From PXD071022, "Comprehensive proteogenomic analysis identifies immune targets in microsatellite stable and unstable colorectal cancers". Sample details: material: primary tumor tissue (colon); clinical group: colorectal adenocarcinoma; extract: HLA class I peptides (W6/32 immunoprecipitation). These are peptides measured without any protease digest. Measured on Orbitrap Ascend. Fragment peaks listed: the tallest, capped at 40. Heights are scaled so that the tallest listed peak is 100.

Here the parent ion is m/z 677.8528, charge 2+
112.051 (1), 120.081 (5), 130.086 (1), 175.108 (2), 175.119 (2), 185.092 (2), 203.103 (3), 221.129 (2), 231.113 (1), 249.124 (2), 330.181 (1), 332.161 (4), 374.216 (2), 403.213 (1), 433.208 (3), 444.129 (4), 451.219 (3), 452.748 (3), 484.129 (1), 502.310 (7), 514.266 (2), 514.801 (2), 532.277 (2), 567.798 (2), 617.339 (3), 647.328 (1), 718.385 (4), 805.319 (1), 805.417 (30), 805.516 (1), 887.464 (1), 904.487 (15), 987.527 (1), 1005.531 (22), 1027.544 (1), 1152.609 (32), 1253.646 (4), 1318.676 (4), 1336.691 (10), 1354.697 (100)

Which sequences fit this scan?
TTFTVSTDKAQR
Certainty: confident, 99%

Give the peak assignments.
120.081: Imm-F, 175.108: a2, 175.119: y1, 185.092: b2-H2O, 203.103: b2, 221.129: internal TF-CO, 231.113: internal TF-H2O, 249.124: internal TF, 332.161: b3-H2O, 374.216: y3, 403.213: y7++, 433.208: b4-H2O, 451.219: b4, 452.748: y8++, 502.310: y4, 532.277: b5-H2O, 567.798: y10-H2O++, 617.339: y5, 718.385: y6, 805.417: y7, 887.464: y8-NH3, 904.487: y8, 987.527: y9-H2O, 1005.531: y9, 1152.609: y10, 1253.646: y11, 1354.697: precursor

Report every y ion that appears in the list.
y1, y3, y4, y5, y6, y7, y8, y9, y10 and y11.

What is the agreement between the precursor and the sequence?
Using the theoretical m/z of 677.8517, one obtains an error of +1.6 ppm.

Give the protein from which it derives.
3 beta-hydroxysteroid dehydrogenase type 7 (HSD3B7, Q9H2F3), residues 329 to 340.

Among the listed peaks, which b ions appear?
b2 and b4.